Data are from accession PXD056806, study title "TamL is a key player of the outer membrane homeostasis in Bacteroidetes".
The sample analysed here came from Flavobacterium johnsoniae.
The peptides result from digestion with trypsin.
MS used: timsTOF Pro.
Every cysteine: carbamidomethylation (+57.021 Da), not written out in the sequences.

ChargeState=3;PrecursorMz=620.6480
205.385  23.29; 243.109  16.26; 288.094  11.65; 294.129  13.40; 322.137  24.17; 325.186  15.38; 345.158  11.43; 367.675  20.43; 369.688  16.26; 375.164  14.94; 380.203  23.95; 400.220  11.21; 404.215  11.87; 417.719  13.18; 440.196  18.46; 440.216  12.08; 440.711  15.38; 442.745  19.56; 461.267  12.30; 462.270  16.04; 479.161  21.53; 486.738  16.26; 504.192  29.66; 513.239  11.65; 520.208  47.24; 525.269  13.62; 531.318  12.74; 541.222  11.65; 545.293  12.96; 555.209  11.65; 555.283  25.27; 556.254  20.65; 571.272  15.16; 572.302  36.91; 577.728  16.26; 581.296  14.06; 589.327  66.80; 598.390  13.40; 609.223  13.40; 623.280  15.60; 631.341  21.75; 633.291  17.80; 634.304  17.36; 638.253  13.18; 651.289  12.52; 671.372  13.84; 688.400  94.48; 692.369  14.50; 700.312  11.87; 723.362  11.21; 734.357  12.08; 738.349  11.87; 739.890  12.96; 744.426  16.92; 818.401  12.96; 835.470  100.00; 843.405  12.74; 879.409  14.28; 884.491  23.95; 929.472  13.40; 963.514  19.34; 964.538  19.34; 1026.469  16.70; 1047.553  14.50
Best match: NYNQITYGAFVQNTVK - high
Mods: none; Calculated mass: 1858.9214 Da; Bonds covered: 8 of 15; Protein: TonB-dependent receptor, plug (Fjoh_3092, A5FFB9); Residues: 435-450; Order taken from the database: N1-Q4, G8-A9, N13-K16
Annotation: y4 = 461.267, y5 = 589.327, y6 = 688.400, y7 = 835.470, y9 = 963.514, b4 = 520.208, b5 = 633.291, b6 = 734.357, y5-17 = 572.302, y6-17 = 671.372, y10-17^2+ = 555.283, b7-18 = 879.409, TYG internal = 322.137